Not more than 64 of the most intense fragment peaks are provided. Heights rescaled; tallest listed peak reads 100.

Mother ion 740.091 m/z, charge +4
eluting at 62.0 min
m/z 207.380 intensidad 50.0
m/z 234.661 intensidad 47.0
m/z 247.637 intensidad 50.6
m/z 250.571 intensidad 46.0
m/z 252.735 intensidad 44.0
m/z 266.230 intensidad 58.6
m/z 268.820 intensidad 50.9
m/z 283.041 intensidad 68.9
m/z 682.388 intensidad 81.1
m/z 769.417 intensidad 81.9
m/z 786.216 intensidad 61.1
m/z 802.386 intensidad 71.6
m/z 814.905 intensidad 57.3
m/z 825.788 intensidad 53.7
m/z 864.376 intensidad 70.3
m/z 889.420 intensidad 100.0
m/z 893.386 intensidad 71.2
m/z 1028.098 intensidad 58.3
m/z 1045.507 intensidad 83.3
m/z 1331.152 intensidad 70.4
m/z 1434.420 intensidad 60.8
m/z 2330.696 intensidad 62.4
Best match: TGGKPVAASMC(+57.02)IGPEGDM(+15.99)HGVSPAEC(+57.02)AVR (0.55)
Fragment annotation:
802.386: y7
889.420: y8
1045.507: y10
864.376: y16(2+)
682.388: b8
769.417: b9

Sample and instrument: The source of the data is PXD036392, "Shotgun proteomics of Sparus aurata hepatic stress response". The biological material was derived from Sparus aurata. Conditions of this sample: material: liver; trial: net handling; time: 45 days. The protease used was trypsin. The data come from Q Exactive.